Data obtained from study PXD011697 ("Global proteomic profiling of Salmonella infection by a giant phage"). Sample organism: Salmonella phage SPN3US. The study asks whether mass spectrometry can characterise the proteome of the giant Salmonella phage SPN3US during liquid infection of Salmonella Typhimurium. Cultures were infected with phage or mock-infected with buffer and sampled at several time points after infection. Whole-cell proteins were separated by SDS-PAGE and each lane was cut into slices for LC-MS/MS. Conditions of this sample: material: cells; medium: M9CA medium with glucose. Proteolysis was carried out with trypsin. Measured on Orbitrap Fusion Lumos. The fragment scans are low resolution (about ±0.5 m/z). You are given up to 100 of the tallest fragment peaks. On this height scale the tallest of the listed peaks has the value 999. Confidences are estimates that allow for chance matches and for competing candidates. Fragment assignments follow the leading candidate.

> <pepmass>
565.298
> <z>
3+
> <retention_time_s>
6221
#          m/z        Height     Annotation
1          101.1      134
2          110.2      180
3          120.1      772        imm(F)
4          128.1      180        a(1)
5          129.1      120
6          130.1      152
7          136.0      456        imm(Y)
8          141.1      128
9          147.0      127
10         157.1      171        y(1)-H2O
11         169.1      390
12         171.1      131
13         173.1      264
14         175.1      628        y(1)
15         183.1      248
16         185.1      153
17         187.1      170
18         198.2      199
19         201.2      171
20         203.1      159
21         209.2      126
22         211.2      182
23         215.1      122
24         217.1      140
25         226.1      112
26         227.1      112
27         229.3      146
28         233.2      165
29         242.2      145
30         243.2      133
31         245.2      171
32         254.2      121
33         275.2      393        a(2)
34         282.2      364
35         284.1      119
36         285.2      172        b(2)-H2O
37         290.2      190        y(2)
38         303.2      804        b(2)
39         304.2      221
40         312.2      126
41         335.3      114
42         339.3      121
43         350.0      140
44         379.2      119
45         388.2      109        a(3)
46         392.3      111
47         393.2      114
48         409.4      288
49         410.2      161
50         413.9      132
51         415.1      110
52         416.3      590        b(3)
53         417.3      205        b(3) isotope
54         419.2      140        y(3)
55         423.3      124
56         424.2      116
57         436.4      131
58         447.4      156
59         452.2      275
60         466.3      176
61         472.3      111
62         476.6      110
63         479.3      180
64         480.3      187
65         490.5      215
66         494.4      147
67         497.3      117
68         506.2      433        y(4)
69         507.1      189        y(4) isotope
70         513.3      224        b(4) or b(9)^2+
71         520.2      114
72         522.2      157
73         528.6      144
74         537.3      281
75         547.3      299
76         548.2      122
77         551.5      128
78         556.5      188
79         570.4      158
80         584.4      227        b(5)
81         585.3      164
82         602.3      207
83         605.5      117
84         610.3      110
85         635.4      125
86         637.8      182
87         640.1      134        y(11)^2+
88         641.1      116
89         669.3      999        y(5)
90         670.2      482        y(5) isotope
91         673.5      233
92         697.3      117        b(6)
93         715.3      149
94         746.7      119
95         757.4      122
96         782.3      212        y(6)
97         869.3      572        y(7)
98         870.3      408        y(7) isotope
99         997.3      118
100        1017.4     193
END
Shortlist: {"(+42.01)-LFIPAIQSIYSEDR": 0.85}
Calculated monoisotopic mass: 1692.8723 Da; Cleavages seen: 11 of 13; Source protein: Putative tail sheath protein (SPN3US_0256, G5DEZ9); Location: 566-579; Organism: Salmonella phage; Residues whose order the peaks leave open: L1-F2, P4-A5